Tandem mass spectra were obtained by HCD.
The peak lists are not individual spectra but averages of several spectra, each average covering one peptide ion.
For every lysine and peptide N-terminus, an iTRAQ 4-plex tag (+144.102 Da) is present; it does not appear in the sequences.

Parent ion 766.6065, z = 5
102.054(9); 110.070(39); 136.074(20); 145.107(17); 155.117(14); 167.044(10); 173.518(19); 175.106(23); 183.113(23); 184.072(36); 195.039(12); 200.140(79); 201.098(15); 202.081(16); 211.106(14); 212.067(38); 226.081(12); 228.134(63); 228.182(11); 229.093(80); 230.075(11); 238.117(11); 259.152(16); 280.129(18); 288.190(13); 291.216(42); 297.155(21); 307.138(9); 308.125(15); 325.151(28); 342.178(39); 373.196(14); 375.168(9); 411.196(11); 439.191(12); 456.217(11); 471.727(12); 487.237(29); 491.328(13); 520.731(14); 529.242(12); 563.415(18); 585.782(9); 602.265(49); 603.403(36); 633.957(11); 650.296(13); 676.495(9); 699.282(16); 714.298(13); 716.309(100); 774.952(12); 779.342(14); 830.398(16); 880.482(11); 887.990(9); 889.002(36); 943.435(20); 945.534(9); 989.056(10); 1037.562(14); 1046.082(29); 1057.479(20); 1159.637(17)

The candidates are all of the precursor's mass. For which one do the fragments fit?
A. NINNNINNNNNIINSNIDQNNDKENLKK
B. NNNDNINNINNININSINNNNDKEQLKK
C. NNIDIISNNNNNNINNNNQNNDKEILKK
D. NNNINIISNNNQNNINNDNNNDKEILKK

B
Ion types: b and y; matched: 4 for A, 17 for B, 6 for C and 6 for D.

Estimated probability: 0.99
Fragment ions: 291.216 -> y1 +K, 563.415 -> y2 +K, 676.495 -> y3 +L, 603.403 -> y6++ +KEQ, 774.952 -> y9++ +NND, 889.002 -> y11++ +NN, 945.534 -> y12++ +I, 989.056 -> y13++ +S, 1046.082 -> y14++ +N, 1159.637 -> y16++ +NI, 259.152 -> b1 +N, 373.196 -> b2 +N, 487.237 -> b3 +N, 602.265 -> b4 +D, 716.309 -> b5 +N, 943.435 -> b7 +IN, 1057.479 -> b8 +N, 880.482 -> y11-NH3++, 1037.562 -> y14-NH3++, 699.282 -> b5-NH3, 342.178 -> internal-NIN, 456.217 -> internal-NINN, 102.054 -> imm. E, 145.107 -> whole tag